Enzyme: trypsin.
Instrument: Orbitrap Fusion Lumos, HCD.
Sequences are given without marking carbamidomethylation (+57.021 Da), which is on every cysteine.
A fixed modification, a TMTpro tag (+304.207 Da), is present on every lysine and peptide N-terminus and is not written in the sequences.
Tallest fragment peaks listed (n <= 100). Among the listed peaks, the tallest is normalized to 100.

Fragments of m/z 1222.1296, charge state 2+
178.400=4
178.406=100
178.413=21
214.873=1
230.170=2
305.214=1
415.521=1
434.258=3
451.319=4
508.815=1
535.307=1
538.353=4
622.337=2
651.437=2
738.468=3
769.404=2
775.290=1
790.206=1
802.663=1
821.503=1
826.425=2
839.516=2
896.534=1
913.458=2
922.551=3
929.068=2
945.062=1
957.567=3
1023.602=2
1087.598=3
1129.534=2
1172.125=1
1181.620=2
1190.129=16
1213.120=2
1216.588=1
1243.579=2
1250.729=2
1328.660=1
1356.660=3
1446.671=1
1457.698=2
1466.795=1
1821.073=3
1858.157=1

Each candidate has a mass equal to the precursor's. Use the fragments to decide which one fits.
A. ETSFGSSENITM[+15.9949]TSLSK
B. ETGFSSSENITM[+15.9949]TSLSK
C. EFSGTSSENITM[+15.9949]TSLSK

Which one? A, ETSFGSSENITM[+15.9949]TSLSK. Matched b and y ions by option: 16 for A, 14 for B and 13 for C.

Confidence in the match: secure
Annotated peaks: 305.214 is cleaved tag; 434.258 is b(1); 451.319 is y(1); 535.307 is b(2); 538.353 is y(2); 622.337 is b(3); 651.437 is y(3); 738.468 is y(4); 769.404 is b(4); 821.503 is y(5)-H2O; 826.425 is b(5); 839.516 is y(5); 913.458 is b(6); 922.551 is y(6)-CH4SO; 1023.602 is y(7)-CH4SO; 1087.598 is y(7); 1129.534 is b(8); 1190.129 is prec-CH4SO(2+); 1213.120 is prec-H2O(2+); 1243.579 is b(9); 1250.729 is y(9)-CH4SO; 1328.660 is a(10); 1356.660 is b(10); 1457.698 is b(11); 1466.795 is y(11)-CH4SO